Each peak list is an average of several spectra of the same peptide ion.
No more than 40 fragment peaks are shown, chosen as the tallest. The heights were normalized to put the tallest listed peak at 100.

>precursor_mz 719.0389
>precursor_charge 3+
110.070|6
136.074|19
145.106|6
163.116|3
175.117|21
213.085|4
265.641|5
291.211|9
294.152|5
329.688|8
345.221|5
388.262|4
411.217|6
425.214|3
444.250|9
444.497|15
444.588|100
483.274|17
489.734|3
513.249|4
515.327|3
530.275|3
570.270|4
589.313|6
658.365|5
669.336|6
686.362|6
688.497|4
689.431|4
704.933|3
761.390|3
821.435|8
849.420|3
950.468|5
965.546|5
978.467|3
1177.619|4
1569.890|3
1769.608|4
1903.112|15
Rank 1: [+144.1021]-NRDGVYEPDFEK[+144.1021]LER 0.99
Identified fragments: y1 (175.12) | y4 (689.43) | y4^2+ (345.22) | y6 (965.55) | y6^2+ (483.27) | y8 (1177.62) | y8^2+ (589.31) | b3 (530.28) | b3^2+ (265.64) | b4^2+ (294.15) | b5 (686.36) | b6 (849.42) | b6^2+ (425.21) | b7 (978.47) | b7^2+ (489.73) | b3-NH3 (513.25) | b4-NH3 (570.27) | b5-NH3 (669.34) | a5 (658.37) | a6 (821.44) | a7 (950.47) | int EK[+144.1021]L (515.33) | int PDFEK[+144.1021] (761.39) | Y immonium (136.07) | cleaved tag (145.11)

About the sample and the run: Taxon: Arabidopsis thaliana. Peptides were fragmented with HCD.